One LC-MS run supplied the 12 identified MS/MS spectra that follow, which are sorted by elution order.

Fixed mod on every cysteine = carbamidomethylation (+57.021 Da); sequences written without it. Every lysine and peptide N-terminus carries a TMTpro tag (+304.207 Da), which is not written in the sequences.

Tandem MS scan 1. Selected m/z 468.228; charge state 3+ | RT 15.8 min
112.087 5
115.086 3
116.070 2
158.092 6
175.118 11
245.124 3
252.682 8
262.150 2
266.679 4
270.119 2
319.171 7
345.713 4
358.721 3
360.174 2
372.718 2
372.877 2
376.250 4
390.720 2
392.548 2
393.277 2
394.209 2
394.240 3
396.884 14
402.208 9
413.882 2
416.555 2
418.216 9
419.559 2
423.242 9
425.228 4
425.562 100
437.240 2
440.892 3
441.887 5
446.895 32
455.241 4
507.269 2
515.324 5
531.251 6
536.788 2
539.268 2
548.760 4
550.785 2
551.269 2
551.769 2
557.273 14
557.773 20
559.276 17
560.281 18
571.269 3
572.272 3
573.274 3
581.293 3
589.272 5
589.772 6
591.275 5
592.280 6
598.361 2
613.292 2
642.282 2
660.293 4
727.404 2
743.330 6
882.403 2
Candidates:
1. ARM[Oxidation]EEM[Oxidation]GSR | 0.90
Explained peaks:
175.118 → y1
262.150 → y2
319.171 → y3
376.250 → b1
266.679 → b2++
571.269 → b7++
158.092 → y1-NH3
245.124 → y2-NH3
402.208 → y4-CH4SO
531.251 → y5-CH4SO
660.293 → y6-CH4SO
515.324 → b2-NH3
446.895 → prec-CH4SO+++
112.087 → Imm-R-NH3

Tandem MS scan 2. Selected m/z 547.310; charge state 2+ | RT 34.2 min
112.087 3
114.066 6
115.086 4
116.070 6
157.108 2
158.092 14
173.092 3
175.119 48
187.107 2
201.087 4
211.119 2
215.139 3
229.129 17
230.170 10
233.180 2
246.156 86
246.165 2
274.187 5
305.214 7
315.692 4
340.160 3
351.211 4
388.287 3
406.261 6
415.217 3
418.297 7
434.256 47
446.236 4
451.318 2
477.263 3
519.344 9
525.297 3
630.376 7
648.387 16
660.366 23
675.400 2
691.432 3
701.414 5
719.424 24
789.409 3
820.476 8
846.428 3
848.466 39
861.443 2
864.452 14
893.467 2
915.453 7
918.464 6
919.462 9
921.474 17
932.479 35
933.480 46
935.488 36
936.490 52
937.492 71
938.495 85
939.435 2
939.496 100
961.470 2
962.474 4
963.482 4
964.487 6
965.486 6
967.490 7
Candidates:
1. ELTAEAR | 0.95
Explained peaks:
175.119 → y1
246.156 → y2
446.236 → y4
660.366 → y6
434.256 → b1
648.387 → b3
719.424 → b4
848.466 → b5
157.108 → y1-H2O
158.092 → y1-NH3
229.129 → y2-NH3
630.376 → b3-H2O
701.414 → b4-H2O
406.261 → a1
519.344 → a2
691.432 → a4
820.476 → a5
415.217 → internal-LTAE
112.087 → Imm-R-NH3
305.214 → cleaved tag

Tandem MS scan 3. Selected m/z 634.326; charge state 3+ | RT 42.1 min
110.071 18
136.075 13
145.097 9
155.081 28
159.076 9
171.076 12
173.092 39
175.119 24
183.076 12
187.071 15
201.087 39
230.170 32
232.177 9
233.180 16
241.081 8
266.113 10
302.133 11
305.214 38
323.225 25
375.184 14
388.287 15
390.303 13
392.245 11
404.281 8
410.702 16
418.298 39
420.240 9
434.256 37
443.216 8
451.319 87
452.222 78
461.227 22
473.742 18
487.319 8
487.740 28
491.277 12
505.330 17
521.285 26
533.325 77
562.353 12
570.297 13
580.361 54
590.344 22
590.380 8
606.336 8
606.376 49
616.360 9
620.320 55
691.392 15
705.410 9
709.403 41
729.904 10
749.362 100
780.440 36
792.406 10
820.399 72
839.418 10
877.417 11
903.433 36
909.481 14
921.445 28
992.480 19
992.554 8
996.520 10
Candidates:
1. EGEEATAEAEEK | 0.99
Explained peaks:
451.319 → y1
580.361 → y2
709.403 → y3
780.440 → y4
909.481 → y5
434.256 → b1
491.277 → b2
620.320 → b3
749.362 → b4
820.399 → b5
921.445 → b6
992.480 → b7
562.353 → y2-H2O
691.392 → y3-H2O
903.433 → b6-H2O
792.406 → a5
302.133 → internal-EAT
305.214 → cleaved tag

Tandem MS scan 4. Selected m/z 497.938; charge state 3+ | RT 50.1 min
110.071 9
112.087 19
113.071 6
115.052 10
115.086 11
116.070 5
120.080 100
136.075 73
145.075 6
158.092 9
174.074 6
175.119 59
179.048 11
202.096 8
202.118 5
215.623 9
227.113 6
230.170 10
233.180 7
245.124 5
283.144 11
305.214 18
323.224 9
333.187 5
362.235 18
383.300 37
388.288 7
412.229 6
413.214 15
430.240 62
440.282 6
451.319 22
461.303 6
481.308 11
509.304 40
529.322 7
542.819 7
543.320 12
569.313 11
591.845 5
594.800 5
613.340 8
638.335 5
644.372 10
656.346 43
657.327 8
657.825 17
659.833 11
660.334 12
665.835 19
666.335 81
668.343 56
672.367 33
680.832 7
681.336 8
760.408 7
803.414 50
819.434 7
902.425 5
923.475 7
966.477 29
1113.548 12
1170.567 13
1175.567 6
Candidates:
1. GFYFSRPASR | 0.99
Explained peaks:
175.119 → y1
333.187 → y3
430.240 → y4
215.623 → y4++
362.235 → b1
509.304 → b2
672.367 → b3
819.434 → b4
158.092 → y1-NH3
245.124 → y2-NH3
412.229 → y4-H2O
413.214 → y4-NH3
569.313 → y5-NH3
656.346 → y6-NH3
803.414 → y7-NH3
966.477 → y8-NH3
1113.548 → y9-NH3
481.308 → a2
644.372 → a3
112.087 → Imm-R-NH3
120.080 → Imm-F
136.075 → Imm-Y
305.214 → cleaved tag

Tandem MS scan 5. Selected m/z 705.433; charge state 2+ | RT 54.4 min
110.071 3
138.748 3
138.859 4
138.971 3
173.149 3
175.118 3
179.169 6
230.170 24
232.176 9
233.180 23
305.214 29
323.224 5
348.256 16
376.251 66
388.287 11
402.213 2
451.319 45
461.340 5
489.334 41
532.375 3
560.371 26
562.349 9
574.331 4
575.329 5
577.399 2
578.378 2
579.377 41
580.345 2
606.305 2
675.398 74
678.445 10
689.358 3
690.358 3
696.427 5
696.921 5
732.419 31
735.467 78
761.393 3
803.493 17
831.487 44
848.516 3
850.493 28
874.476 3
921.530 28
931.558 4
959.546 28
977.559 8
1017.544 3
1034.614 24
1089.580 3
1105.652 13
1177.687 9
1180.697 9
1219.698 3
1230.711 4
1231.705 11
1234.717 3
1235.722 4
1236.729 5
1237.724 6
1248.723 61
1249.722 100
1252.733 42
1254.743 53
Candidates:
1. ALADGVQK | 0.99
Explained peaks:
451.319 → y1
579.377 → y2
678.445 → y3
735.467 → y4
850.493 → y5
921.530 → y6
1034.614 → y7
376.251 → b1
489.334 → b2
560.371 → b3
675.398 → b4
732.419 → b5
831.487 → b6
959.546 → b7
562.349 → y2-NH3
348.256 → a1
461.340 → a2
532.375 → a3
803.493 → a6
696.427 → prec-H2O++
696.921 → prec-NH3++
305.214 → cleaved tag

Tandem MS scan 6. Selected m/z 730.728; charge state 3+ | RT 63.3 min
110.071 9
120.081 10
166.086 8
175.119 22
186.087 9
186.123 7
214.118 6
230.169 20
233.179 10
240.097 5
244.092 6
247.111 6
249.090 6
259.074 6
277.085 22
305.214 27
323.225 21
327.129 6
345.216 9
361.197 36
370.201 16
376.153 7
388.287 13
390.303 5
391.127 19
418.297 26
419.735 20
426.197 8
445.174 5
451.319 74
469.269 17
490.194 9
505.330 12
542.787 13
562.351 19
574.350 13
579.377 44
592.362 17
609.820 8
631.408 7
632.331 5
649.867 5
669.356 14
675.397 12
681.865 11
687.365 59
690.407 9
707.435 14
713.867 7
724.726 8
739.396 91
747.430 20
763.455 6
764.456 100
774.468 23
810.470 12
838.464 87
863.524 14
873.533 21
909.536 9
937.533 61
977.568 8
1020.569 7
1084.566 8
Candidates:
1. ISSM[Oxidation]VVM[Oxidation]ENVGQQK | 0.99
Explained peaks:
451.319 → y1
579.377 → y2
707.435 → y3
764.456 → y4
863.524 → y5
977.568 → y6
418.297 → b1
505.330 → b2
592.362 → b3
739.396 → b4
838.464 → b5
937.533 → b6
1084.566 → b7
562.351 → y2-NH3
690.407 → y3-NH3
747.430 → y4-NH3
574.350 → b3-H2O
675.397 → b4-CH4SO
774.468 → b5-CH4SO
873.533 → b6-CH4SO
1020.569 → b7-CH4SO
390.303 → a1
810.470 → a5
909.536 → a6
724.726 → prec-H2O+++
186.087 → internal-GQ
186.123 → internal-NV-CO
214.118 → internal-NV
244.092 → internal-EN
247.111 → internal-M[Oxidation]V
249.090 → internal-M[Oxidation]E-CO
259.074 → internal-M[Oxidation]E-H2O
277.085 → internal-M[Oxidation]E
376.153 → internal-VM[Oxidation]E
391.127 → internal-M[Oxidation]EN
490.194 → internal-VM[Oxidation]EN
305.214 → cleaved tag

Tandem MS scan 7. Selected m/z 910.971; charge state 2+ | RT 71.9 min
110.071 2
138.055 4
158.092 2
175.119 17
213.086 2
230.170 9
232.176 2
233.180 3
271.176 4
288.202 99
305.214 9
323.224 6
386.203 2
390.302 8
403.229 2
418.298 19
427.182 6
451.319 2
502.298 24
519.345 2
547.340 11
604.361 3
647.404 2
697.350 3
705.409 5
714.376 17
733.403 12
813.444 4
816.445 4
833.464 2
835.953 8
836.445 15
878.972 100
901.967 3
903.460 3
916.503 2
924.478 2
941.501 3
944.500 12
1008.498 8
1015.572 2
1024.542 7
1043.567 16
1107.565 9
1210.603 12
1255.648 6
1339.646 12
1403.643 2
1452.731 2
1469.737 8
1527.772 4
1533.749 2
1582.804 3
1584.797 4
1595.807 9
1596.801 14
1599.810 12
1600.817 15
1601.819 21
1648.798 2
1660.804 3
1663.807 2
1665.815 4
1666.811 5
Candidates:
1. IEGEM[Oxidation]QVPDVDIR | 0.99
Explained peaks:
175.119 → y1
288.202 → y2
403.229 → y3
502.298 → y4
714.376 → y6
813.444 → y7
941.501 → y8
1403.643 → y12
418.298 → b1
547.340 → b2
604.361 → b3
733.403 → b4
1008.498 → b6
1107.565 → b7
1533.749 → b11
158.092 → y1-NH3
271.176 → y2-NH3
386.203 → y3-NH3
697.350 → y6-NH3
924.478 → y8-NH3
1024.542 → y9-CH4SO
1210.603 → y11-CH4SO
1339.646 → y12-CH4SO
816.445 → b5-CH4SO
944.500 → b6-CH4SO
1043.567 → b7-CH4SO
1255.648 → b9-CH4SO
1469.737 → b11-CH4SO
390.302 → a1
519.345 → a2
705.409 → a4
878.972 → prec-CH4SO++
901.967 → prec-H2O++
213.086 → internal-PD
427.182 → internal-PDVD
305.214 → cleaved tag

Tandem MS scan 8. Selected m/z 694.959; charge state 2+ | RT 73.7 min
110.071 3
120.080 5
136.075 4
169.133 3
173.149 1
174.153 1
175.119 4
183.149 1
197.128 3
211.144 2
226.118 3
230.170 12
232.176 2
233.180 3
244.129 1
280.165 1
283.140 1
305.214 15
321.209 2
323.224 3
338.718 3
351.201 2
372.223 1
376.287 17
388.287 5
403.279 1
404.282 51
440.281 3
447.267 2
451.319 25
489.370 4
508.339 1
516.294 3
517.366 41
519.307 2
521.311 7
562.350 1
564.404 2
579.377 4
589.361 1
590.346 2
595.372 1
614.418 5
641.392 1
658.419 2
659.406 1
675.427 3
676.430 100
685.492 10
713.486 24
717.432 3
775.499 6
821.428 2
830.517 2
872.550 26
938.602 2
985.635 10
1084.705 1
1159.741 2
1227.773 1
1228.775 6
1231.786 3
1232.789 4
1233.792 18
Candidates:
1. VLPVPQK | 0.99
Explained peaks:
451.319 → y1
579.377 → y2
676.430 → y3
775.499 → y4
872.550 → y5
985.635 → y6
404.282 → b1
517.366 → b2
614.418 → b3
713.486 → b4
938.602 → b6
562.350 → y2-NH3
658.419 → y3-H2O
659.406 → y3-NH3
376.287 → a1
489.370 → a2
685.492 → a4
169.133 → internal-PV-CO
183.149 → internal-LP-CO
197.128 → internal-PV
211.144 → internal-LP
226.118 → internal-PQ
305.214 → cleaved tag

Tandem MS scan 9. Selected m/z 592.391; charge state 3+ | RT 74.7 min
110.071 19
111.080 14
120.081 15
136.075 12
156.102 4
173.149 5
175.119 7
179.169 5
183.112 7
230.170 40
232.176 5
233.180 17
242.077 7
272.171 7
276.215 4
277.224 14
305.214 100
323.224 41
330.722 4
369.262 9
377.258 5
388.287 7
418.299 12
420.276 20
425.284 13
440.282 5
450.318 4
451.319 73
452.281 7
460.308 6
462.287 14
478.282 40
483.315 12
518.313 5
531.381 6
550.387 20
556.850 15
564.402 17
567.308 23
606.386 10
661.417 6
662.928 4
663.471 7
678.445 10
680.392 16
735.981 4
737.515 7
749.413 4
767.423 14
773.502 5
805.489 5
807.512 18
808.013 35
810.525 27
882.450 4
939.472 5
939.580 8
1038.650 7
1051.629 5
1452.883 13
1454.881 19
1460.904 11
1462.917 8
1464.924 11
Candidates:
1. KVEFVLK | 0.99
Explained peaks:
451.319 → y1
564.402 → y2
663.471 → y3
939.580 → y5
1038.650 → y6
737.515 → b1
369.262 → b1++
483.315 → b3++
556.850 → b4++
606.386 → b5++
662.928 → b6++
120.081 → Imm-F
305.214 → cleaved tag

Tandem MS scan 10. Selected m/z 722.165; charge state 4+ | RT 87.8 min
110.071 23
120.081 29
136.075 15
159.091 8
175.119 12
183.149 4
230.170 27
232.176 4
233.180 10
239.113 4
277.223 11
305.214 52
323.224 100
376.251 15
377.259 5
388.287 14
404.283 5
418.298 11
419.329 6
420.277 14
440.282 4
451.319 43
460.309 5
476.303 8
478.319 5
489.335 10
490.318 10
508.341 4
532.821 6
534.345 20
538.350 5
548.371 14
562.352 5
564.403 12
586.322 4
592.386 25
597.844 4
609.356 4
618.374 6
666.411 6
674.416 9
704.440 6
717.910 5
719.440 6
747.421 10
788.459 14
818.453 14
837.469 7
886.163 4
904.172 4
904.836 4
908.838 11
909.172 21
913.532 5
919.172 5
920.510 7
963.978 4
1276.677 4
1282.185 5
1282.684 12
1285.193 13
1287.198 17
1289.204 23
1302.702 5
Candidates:
1. ALEEALEAKEELERTNK | 0.99
Explained peaks:
451.319 → y1
666.411 → y3
532.821 → y6++
913.532 → y10++
609.356 → y10+++
837.469 → y16+++
376.251 → b1
489.335 → b2
618.374 → b3
747.421 → b4
818.453 → b5
717.910 → prec-NH3++++
305.214 → cleaved tag

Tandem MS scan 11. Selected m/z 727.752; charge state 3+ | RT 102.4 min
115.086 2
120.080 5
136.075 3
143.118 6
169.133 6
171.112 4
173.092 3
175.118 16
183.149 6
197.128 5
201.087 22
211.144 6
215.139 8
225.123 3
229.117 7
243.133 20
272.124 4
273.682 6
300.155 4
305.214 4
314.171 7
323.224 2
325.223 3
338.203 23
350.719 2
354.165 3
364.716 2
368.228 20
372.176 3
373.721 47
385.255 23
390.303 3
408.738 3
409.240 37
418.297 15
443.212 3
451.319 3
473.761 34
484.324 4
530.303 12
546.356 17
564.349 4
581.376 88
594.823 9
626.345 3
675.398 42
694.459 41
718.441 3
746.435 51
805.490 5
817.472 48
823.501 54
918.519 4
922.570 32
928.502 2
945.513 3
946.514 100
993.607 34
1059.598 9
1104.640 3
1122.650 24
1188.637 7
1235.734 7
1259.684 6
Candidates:
1. LQEAAELEAVELPVPIR | 0.99
Explained peaks:
175.118 → y1
385.255 → y3
484.324 → y4
581.376 → y5
694.459 → y6
823.501 → y7
922.570 → y8
993.607 → y9
1122.650 → y10
1235.734 → y11
418.297 → b1
546.356 → b2
675.398 → b3
746.435 → b4
817.472 → b5
946.514 → b6
1059.598 → b7
1188.637 → b8
1259.684 → b9
368.228 → y3-NH3
564.349 → y5-NH3
805.490 → y7-H2O
1104.640 → y10-H2O
928.502 → b6-H2O
390.303 → a1
718.441 → a4
918.519 → a6
143.118 → internal-AV-CO
169.133 → internal-PV-CO
171.112 → internal-AV
173.092 → internal-EA-CO
183.149 → internal-LP-CO
197.128 → internal-PV
201.087 → internal-EA
211.144 → internal-LP
215.139 → internal-EL-CO
225.123 → internal-EL-H2O
229.117 → internal-VE
243.133 → internal-EL
272.124 → internal-EAA
300.155 → internal-EAV
314.171 → internal-AEL
354.165 → internal-ELE-H2O
372.176 → internal-ELE
443.212 → internal-AELE
305.214 → cleaved tag

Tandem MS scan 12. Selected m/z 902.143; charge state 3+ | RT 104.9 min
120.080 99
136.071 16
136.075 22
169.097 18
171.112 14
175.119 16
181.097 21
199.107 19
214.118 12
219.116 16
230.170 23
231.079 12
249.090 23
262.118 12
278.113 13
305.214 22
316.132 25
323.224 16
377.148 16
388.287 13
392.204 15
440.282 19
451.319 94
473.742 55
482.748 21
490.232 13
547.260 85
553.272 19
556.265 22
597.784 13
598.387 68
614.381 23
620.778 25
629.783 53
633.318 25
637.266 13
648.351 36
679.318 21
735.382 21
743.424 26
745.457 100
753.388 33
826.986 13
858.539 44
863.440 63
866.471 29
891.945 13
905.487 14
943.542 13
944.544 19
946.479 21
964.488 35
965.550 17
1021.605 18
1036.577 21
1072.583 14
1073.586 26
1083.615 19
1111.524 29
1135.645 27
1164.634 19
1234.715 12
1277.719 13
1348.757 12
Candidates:
1. DLDSQTM[Oxidation]M[Oxidation]VLVNYIFFK | 0.99
Explained peaks:
451.319 → y1
598.387 → y2
745.457 → y3
858.539 → y4
1021.605 → y5
1135.645 → y6
1234.715 → y7
648.351 → b3
735.382 → b4
863.440 → b5
964.488 → b6
1111.524 → b7
946.479 → b6-H2O
377.148 → internal-QTM[Oxidation]
120.080 → Imm-F
136.075 → Imm-Y
305.214 → cleaved tag

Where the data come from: The specimen is from Homo sapiens. The sample was digested using trypsin. MS/MS on Orbitrap Exploris 480, fragmentation by HCD.